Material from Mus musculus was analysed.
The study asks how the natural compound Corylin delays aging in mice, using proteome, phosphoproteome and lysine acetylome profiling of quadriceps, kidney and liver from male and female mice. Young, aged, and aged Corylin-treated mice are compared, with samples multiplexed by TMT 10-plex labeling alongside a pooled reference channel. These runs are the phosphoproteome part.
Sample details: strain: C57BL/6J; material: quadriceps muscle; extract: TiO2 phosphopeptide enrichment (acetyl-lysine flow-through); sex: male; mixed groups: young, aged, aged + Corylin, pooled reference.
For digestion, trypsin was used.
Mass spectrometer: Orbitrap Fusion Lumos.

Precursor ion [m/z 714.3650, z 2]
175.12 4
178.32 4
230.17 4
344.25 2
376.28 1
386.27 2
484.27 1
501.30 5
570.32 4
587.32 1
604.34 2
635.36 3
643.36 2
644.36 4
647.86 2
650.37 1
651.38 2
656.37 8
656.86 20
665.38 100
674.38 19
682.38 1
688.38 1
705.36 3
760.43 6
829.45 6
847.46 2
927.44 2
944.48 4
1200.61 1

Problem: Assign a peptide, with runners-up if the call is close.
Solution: [+229.1629]-RDS[+79.9663]GVGASLTR
Confidence: confident
Also possible: none in contention

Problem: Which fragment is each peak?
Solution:
* 665.38 = precursor-H3PO4²⁺
* 760.43 = y8
* 829.45 = y9-H3PO4
* 501.30 = b2
* 175.12 = y1
* 944.48 = y10-H3PO4
* 570.32 = b3-H3PO4
* 230.17 = tag ion
* 705.36 = precursor-H2O²⁺
* 386.27 = b1
* 604.34 = y6
* 484.27 = b2-NH3

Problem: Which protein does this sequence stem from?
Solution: Rho GTPase-activating protein 7 (Dlc1, Q9R0Z9), residues 548 to 558 (other genes whose proteins hold it: 2).